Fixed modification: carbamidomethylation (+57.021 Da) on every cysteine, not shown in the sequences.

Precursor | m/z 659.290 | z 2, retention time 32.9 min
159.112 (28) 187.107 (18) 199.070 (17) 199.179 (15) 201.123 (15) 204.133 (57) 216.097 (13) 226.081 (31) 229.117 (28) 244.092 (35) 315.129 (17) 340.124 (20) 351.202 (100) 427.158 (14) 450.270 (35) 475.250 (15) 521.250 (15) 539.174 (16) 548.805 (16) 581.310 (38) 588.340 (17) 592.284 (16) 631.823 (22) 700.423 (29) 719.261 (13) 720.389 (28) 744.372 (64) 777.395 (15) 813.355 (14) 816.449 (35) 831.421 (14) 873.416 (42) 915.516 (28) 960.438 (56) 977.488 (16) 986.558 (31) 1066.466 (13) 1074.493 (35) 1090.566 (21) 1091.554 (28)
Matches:
* ENNSEYMVFGK: 99%
Mods: none
Elemental formula: C57H84N14O20S
Explained intensity: 53%
Cleavages seen: 8 of 10
Taxon: Saccharomyces cerevisiae
Order not fixed by the main ion series: E1-N2, G10-K11
Identified fragments: y3 (351.202) | y6 (744.372) | y2 (204.133) | y8 (960.438) | y7 (873.416) | y5 (581.310) | y4 (450.270) | y9 (1074.493) | b2 (244.092) | b2-H2O (226.081) | b3-H2O (340.124) | y2-NH3 (187.107) | b4-H2O (427.158) | a2 (216.097) | b6-H2O (719.261)

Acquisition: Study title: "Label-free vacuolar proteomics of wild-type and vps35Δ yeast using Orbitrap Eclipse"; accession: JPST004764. Sample source (organism): Saccharomyces cerevisiae. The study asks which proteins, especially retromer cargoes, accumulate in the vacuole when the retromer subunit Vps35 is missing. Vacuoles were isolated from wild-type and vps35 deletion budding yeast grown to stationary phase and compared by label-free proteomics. Conditions of this sample: strain: BY4741; material: isolated vacuoles; genotype: vps35 deletion; time: stationary phase. Proteolysis was carried out with trypsin. Fragmentation was carried out by HCD, with Orbitrap Eclipse as the instrument.